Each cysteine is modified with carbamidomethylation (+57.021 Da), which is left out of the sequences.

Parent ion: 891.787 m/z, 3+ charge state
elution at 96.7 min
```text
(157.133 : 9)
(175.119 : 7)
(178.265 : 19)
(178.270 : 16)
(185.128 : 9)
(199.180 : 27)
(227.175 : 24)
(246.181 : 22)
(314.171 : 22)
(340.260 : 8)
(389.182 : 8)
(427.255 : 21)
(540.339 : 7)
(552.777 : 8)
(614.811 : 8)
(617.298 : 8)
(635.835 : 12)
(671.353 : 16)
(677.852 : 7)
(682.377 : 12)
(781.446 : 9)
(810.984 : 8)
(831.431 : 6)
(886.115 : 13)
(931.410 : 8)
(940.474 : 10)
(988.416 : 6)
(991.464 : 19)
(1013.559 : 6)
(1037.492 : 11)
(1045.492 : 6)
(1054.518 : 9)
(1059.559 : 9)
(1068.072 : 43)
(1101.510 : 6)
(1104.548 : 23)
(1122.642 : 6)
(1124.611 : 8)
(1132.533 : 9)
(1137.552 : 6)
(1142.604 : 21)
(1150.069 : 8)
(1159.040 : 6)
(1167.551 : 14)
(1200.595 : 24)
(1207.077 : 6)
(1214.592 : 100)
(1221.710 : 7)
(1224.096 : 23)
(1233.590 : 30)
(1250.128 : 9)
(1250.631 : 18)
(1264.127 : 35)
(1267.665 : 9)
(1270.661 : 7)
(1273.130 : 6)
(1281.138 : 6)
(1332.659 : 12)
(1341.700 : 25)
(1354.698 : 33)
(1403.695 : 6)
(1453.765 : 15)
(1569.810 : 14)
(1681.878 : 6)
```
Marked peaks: y2 +VK = 246.181; y7 = 831.431; y8 +C = 991.464; y9 +L = 1104.548; y9^2+ = 552.777; y10 +E = 1233.590; y10^2+ = 617.298; y11 +V = 1332.659; y12 +A = 1403.695; y19^2+ = 1167.551; y20^2+ +L = 1224.096; b2 +LL = 227.175; b3 +L = 340.260; b8 = 1013.559; b9 +E = 1142.604; b10 +Q = 1270.661; b10^2+ = 635.835; b11 +A = 1341.700; b11^2+ = 671.353; b13 +VE = 1569.810; b19^2+ = 1150.069; b20^2+ +E = 1214.592; b21^2+ +V = 1264.127; y19-NH3^2+ = 1159.040; a2 = 199.180; parent-NH3^3+ = 886.115; internal LA-CO = 157.133; internal LA = 185.128
Best candidate: LLLAWREMEQAVELCGRENEVK
Match probability: 0.99
Chemical formula: C115H189N33O36S2
Matched intensity: 55%
Backbone bonds with an ion: 13 of 21
Source protein: Inhibitor of nuclear factor kappa-B kinase subunit beta (IKBKB, O14920)
Location: 510-531
Neutral mass: 2672.339 Da

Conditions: Sampled organism(s): Homo sapiens. Sample conditions: material: recombinant IKKbeta with IkBalpha peptide. Proteins were digested with trypsin. MS used: Orbitrap Fusion Lumos.